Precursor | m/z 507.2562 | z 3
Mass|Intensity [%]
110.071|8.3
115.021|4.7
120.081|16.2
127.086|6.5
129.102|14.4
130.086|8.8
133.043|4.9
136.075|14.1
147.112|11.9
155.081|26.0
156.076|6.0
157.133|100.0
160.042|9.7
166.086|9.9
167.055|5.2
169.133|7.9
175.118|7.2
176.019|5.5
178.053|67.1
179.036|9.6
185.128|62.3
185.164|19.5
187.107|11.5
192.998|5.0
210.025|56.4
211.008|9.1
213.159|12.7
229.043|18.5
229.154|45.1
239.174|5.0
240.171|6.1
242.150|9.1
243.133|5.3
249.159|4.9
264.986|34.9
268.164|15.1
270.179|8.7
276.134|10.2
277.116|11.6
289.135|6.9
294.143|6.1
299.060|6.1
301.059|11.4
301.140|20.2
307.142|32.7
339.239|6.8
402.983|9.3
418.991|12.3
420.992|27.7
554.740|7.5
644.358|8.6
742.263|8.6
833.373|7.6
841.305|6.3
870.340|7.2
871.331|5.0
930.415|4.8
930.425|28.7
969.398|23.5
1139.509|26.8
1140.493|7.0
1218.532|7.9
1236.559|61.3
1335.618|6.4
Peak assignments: [(147.11, "y1+ +K"), (307.14, "y2+ +C(+57.02)"), (870.34, "y7+"), (969.40, "y8+ +V"), (1139.51, "y10+ +GI"), (1236.56, "y11+ +P"), (1335.62, "y12+ +V"), (185.13, "b2+ +AI"), (129.10, "y1-H2O+"), (130.09, "y1-NH3+"), (157.13, "a2+"), (268.16, "int PGI"), (270.18, "int GIV"), (133.04, "immonium C(cam)")]
Top candidate: AIVPGIVQNSPDC(+57.02)K with a sodium ion in place of a proton (+21.982 Da); the site is not settled (0.90)
Source protein: L-lactate dehydrogenase C chain (Ldhc, P00342)
Protein positions: 119-132
Protein's organism: Mus musculus
Observed mass: 1518.747 Da

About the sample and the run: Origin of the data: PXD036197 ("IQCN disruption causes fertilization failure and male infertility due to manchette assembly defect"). Sampled organism(s): Mus musculus. Protease used: trypsin. The mass spectrometer used for acquisition was Q Exactive HF. The peak lists were processed by MaxQuant, which moves fragments of known charge to their 1+ m/z.